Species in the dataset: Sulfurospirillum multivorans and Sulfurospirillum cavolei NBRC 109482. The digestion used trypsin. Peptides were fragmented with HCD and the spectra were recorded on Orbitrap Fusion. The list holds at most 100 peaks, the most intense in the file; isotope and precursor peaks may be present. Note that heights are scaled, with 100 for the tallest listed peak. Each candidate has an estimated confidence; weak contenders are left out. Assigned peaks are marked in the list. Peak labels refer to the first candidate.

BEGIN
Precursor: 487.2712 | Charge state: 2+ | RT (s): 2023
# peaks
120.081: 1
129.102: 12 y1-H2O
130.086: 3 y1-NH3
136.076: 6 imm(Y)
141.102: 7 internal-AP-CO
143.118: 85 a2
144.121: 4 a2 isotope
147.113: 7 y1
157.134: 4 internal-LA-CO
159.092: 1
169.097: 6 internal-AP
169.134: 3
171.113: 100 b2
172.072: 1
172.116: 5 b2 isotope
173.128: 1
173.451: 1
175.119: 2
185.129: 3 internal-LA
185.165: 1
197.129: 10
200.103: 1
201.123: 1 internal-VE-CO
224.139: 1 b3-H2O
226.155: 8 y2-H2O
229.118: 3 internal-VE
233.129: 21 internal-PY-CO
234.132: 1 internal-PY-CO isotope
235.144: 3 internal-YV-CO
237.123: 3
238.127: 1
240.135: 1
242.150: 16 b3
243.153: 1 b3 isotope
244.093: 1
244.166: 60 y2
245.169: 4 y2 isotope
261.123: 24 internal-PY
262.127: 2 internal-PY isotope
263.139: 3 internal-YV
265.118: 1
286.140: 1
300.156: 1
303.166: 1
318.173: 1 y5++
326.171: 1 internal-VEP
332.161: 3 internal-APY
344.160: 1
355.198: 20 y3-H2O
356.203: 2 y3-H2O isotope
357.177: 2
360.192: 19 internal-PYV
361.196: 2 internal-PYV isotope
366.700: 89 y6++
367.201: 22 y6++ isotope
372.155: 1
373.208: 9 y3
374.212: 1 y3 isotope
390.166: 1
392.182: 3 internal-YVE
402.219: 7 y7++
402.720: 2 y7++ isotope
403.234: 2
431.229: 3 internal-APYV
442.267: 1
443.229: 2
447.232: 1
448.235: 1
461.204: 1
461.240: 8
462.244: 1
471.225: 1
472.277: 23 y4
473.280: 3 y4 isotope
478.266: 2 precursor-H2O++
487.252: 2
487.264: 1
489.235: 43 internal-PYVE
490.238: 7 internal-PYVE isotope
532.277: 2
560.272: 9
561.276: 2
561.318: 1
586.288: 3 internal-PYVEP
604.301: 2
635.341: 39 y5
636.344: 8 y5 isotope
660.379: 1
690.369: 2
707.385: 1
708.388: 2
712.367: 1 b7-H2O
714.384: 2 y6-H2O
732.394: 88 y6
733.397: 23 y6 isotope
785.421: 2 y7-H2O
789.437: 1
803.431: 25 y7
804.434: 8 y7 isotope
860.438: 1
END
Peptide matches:
- GLAPYVEPK (high)
Molecular formula: C46H72N10O13; Theoretical neutral mass: 972.5280 Da; Backbone bonds with an ion: 7 of 8; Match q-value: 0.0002; Source protein: Periplasmic protein (SMUL_2722, A0AA86AQQ9); Protein's organism: Sulfurospirillum multivorans; Order not shown by the fragments: G1-L2